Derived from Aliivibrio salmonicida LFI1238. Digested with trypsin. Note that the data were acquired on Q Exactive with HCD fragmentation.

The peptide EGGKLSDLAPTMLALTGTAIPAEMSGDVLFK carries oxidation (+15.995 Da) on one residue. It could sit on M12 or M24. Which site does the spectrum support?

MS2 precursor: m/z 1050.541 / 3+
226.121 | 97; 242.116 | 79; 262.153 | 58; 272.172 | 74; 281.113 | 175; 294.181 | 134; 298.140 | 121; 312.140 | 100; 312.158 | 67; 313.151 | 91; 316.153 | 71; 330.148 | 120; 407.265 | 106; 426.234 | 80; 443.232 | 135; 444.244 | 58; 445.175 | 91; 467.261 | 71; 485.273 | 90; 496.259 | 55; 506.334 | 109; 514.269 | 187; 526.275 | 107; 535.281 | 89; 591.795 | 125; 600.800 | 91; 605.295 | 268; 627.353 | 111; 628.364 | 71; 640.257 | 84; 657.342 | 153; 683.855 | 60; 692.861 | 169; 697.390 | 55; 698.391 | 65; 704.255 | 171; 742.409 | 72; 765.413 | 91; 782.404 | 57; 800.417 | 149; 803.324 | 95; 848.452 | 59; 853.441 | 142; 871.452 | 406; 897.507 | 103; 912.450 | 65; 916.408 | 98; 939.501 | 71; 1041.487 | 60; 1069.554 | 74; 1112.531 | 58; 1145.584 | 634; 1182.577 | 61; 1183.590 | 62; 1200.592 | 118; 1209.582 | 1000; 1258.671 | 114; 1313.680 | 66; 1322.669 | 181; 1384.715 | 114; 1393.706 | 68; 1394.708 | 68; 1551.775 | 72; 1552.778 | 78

The peptide is EGGKLSDLAPTMLALTGTAIPAEM(+15.99)SGDVLFK, with the modification on M24. Putting the modification on M24 matches y11++ at 605.295, b14++ at 692.861 and y11 at 1209.582; putting it on M12 does not.

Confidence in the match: 99%
Annotation: y11 at 1209.58, y11-CH4SO at 1145.58, b9 at 871.45, y11++ at 605.30, internal-PTMLA at 514.27, y12 at 1322.67, b14++ at 692.86, b13++ at 657.34, b8 at 800.42, b9-H2O at 853.44, internal-PTML at 443.23, y2 at 294.18, b12-H2O++ at 591.80, internal-PAE at 298.14, internal-PTM at 330.15, b12 at 1200.59, y12-CH4SO at 1258.67, b14 at 1384.72, internal-PTMLAL at 627.35, y4 at 506.33, b11-H2O++ at 526.28, y3 at 407.27, internal-PTM-H2O at 312.14, y7 at 765.41, internal-PAEM(+15.99) at 445.18, b12++ at 600.80, b5 at 485.27, b11++ at 535.28, y15 iso1 at 1552.78, b11 at 1069.55, y15 at 1551.78, b5-H2O at 467.26, internal-LSD at 316.15, y13 iso1 at 1394.71, y13 at 1393.71, b13 at 1313.68, y8 at 912.45, b12-H2O iso1 at 1183.59, b12-H2O at 1182.58, b14-H2O++ at 683.86, y9 at 1041.49, y8-CH4SO at 848.45, internal-KLSD at 444.24, y10 at 1112.53, b8-H2O at 782.40